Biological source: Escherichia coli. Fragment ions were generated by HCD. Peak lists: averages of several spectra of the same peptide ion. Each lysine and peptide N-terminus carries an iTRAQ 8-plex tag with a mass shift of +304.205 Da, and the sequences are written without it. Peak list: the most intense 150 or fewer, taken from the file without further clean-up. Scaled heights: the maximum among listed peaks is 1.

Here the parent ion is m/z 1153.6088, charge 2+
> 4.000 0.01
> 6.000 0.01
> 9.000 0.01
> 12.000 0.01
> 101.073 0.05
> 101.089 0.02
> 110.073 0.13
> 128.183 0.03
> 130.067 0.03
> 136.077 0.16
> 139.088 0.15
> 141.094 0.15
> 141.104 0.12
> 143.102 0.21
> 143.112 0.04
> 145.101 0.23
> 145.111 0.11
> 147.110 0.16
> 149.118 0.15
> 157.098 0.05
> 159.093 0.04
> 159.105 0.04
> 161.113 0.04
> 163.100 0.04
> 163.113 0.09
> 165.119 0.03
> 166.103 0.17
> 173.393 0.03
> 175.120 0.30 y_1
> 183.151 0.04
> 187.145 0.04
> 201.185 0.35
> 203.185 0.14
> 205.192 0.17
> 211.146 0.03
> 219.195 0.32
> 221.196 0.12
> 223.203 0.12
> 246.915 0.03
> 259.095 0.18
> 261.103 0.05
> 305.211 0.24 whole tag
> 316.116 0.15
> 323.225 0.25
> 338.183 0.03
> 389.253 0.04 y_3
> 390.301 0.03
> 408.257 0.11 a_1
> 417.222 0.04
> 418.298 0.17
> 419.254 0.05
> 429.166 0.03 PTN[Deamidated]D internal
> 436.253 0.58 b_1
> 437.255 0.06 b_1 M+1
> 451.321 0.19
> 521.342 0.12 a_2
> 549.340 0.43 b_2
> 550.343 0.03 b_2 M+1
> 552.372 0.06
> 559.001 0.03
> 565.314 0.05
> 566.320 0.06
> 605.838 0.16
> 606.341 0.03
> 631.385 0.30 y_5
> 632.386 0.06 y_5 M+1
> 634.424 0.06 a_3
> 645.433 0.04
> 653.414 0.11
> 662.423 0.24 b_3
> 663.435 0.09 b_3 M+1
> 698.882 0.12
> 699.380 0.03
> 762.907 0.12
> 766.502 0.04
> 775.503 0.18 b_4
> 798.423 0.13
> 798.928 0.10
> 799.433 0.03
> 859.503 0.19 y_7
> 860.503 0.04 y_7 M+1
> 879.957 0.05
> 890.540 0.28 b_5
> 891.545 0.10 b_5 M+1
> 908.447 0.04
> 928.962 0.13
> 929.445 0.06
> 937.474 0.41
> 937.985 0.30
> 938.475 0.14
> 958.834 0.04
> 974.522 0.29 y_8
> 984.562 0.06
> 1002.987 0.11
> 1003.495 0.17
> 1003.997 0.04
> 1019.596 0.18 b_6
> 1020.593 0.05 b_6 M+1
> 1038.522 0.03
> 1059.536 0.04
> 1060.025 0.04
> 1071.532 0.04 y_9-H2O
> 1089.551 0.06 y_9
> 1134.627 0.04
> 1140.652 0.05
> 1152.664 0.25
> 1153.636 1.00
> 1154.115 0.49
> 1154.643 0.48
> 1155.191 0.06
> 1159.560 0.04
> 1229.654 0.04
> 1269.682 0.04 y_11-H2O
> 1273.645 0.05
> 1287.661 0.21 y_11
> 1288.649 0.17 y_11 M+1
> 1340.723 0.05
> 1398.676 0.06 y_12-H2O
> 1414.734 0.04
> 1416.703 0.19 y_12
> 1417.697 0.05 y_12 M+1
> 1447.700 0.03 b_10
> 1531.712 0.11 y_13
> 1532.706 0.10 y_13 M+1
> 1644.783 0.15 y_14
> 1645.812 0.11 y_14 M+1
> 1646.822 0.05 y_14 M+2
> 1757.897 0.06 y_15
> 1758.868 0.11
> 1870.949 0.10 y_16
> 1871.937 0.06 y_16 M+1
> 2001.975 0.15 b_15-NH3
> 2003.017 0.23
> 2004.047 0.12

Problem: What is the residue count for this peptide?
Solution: Residue count: 17.

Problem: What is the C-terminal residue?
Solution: R (arginine).

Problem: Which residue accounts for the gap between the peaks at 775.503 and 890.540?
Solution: Subtraction gives 115.037, which matches the residue mass of aspartate (D) (115.027).

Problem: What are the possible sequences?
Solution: MLLLDEPTN[Deamidated]DLDIETLR
Chance of being right: 99%

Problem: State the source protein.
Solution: Energy-dependent translational throttle protein EttA (ettA, P0A9W3), residues 465 to 481.

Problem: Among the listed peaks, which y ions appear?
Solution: y1, y3, y5, y7, y8, y9, y11, y12, y13, y14, y15 and y16.

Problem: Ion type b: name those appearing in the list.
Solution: b1, b2, b3, b4, b5, b6 and b10.